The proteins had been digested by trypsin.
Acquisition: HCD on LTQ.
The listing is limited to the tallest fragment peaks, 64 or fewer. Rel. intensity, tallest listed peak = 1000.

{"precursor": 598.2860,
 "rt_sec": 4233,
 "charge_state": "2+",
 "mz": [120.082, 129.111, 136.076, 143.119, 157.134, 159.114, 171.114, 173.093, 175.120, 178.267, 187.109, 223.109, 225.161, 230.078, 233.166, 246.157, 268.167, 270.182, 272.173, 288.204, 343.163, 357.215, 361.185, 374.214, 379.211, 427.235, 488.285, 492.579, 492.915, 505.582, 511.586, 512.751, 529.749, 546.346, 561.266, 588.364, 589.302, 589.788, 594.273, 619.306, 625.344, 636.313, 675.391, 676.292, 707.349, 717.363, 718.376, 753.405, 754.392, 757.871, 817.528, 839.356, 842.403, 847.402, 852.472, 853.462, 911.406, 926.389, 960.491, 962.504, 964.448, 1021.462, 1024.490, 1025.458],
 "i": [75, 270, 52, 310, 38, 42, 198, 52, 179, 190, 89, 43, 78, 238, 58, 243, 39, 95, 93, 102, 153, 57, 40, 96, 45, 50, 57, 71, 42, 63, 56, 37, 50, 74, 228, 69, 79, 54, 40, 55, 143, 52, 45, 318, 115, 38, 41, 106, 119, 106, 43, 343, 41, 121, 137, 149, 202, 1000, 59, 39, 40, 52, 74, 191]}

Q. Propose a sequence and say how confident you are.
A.
1. GLVSYDAEDAR	0.99

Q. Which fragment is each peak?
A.
immonium Y	136.076
a2	143.119
VS-CO internal	159.114
b2	171.114
y1	175.120
VS internal	187.109
y2	246.157
b3	270.182
b4	357.215
y3	361.185
y5	561.266
y6	676.292
y7	839.356
y8	926.389
b10	1021.462
y9	1025.458

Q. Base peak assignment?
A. m/z 926.389 is y8: the last 8 residues (SYDAEDAR), charge 1+.

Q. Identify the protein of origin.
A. Glutamate 5-kinase (proB, Q2K2X5), residues 331 to 341.

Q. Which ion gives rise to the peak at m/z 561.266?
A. The ion y5 accounts for m/z 561.266: the last 5 residues (AEDAR), charge 1+.

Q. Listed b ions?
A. b2, b3, b4 and b10.